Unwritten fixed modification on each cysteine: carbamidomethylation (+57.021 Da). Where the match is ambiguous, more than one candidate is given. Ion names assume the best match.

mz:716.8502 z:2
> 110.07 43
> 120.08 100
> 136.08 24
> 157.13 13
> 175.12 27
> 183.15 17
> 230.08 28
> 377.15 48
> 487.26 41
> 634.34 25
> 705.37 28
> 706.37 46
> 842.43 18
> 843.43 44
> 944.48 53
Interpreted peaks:
175.12  y1+ +R
487.26  y5+
634.34  y6+ +F
705.37  y7+ +A
842.43  y8+ +H
230.08  b2+ +ND
377.15  b3+ +F
110.07  imm H
120.08  imm F
Potential peptides:
* NDFLTHAFPGSAR, near certain, 99%
Molecular formula: C64H93N19O19; Calculated monoisotopic mass: 1431.6895 Da; Mass error: -2.6 ppm; Matched intensity: 64%; Bonds covered: 7 of 12; Neutral mass: 1431.686 Da; Order taken from the database: N1-D2, L4-T5, P9-A12

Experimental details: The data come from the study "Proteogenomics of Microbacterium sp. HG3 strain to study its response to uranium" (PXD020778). Sample organism: Microbacterium sp. Sample details: strain: HG3. Peptides were produced with trypsin as the protease. The mass spectrometer used for acquisition was Q Exactive HF.